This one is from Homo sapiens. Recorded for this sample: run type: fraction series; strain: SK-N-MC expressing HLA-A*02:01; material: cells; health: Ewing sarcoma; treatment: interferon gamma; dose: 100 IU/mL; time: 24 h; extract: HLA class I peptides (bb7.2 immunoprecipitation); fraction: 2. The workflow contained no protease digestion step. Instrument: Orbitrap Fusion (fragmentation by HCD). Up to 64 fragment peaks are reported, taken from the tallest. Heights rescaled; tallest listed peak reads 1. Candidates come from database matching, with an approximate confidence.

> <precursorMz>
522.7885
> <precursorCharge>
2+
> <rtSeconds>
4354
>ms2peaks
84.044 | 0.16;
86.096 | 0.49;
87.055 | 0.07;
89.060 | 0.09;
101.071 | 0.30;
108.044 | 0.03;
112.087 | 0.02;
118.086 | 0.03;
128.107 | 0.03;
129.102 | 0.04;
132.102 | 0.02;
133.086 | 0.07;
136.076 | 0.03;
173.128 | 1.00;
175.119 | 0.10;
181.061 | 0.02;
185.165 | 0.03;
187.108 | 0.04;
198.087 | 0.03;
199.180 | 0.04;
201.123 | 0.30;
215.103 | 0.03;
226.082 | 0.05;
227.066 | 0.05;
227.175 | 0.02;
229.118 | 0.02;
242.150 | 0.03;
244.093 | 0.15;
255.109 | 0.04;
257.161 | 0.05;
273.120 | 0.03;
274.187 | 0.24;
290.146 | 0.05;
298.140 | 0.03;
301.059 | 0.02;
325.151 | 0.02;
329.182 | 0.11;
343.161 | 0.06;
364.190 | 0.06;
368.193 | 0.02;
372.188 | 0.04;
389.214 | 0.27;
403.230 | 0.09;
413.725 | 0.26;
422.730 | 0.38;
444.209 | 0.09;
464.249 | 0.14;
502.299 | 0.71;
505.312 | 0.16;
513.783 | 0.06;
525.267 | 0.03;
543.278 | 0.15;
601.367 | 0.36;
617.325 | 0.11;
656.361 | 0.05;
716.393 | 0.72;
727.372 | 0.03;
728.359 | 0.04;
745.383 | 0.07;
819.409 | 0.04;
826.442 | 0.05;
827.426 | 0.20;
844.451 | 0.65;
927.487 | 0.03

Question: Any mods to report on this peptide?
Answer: No reportable modification.

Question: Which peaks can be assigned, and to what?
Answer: 118.086 -> y1, 274.187 -> y2, 389.214 -> y3, 502.299 -> y4, 601.367 -> y5, 716.393 -> y6, 844.451 -> y7, 422.730 -> y7 2+, 201.123 -> b2, 329.182 -> b3, 444.209 -> b4, 543.278 -> b5, 656.361 -> b6, 927.487 -> b8, 464.249 -> b8 2+, 257.161 -> y2-NH3, 372.188 -> y3-NH3, 826.442 -> y7-H2O, 827.426 -> y7-NH3, 413.725 -> y7-H2O 2+, 525.267 -> b5-H2O, 173.128 -> a2, 513.783 -> prec-H2O 2+, 187.108 -> DV-CO internal, 215.103 -> DV internal, 229.118 -> ID internal, 242.150 -> LQ internal, 244.093 -> QD internal, 343.161 -> QDV internal, 84.044 -> imm(Q-NH3), 86.096 -> imm(L/I), 101.071 -> imm(Q), 112.087 -> imm(R-NH3)

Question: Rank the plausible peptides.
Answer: SLQDVIDRV
Reliability: high

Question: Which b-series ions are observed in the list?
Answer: b2, b3, b4, b5, b6 and b8.

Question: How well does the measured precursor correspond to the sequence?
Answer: From the calculated m/z, 522.7878, an error of +1.3 ppm follows.